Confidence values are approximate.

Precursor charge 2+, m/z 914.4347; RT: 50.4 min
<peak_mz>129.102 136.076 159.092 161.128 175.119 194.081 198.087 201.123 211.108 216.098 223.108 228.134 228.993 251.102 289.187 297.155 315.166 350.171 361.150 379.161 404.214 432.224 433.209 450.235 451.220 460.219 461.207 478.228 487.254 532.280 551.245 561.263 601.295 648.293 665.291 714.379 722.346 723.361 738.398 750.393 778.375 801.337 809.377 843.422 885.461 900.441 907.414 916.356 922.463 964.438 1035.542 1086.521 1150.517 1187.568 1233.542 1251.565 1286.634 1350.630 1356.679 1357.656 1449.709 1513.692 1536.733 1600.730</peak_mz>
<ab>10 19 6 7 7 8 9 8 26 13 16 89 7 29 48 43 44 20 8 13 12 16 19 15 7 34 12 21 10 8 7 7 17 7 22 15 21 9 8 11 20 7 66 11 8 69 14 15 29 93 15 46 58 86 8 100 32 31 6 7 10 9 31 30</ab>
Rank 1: none found

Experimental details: Sample conditions: organism: Metallosphaera javensis and Candidatus Micrarchaeota ARM-1; material: whole cells; treatment: co-culture with symbiont ARM-1. The peptides result from digestion with trypsin. Acquisition details: instrument Orbitrap Exploris 480, fragmentation HCD.